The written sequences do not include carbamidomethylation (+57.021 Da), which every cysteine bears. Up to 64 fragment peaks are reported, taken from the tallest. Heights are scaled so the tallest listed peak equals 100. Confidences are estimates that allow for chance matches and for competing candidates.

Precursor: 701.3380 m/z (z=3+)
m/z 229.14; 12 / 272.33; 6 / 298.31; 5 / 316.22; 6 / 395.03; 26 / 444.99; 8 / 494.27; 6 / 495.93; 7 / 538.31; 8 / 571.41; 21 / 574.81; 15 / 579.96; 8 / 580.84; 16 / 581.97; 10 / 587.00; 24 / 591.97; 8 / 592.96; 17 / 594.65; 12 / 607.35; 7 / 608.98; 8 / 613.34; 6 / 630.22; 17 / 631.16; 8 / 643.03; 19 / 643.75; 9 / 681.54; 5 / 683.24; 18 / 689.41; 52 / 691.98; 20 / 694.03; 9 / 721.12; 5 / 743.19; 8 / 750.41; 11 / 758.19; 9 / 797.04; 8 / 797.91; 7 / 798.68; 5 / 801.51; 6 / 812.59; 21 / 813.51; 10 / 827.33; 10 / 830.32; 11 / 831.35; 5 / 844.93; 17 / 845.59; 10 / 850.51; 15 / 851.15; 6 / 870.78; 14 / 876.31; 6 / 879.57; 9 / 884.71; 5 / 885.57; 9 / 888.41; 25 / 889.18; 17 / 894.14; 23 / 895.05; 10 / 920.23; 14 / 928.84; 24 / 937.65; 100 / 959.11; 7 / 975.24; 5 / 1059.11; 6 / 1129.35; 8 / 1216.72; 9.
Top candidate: DLSSSQQAAVAGT[Phospho]PPRPPSR
Posterior probability: 0.55
Also possible: DLSSSQQAAVAGTPPRPPS[Phospho]R (0.35)
Precursor neutral mass: 2100.992 Da
Ions assigned (top candidate): 937.65 y18 2+, 888.41 b9, 894.14 y17 2+, 844.93 y17-H3PO4 2+, 850.51 y16 2+, 229.14 b2, 694.03 y14-H3PO4 2+, 758.19 y15-H3PO4 2+, 643.75 y12 2+, 743.19 y14 2+, 495.93 y14 3+, 801.51 y16-H3PO4 2+, 316.22 b3

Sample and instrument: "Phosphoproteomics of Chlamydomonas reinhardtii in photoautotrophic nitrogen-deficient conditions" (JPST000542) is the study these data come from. Experimental condition: organism: Chlamydomonas reinhardtii; material: cells; genotype: tar1-1 mutant; medium: photoautotrophic, nitrogen-deficient, air with 5% CO2. Digest: trypsin. Mass spectrometer: LTQ Orbitrap. Low-resolution MS/MS; allow 0.5 m/z on fragment masses.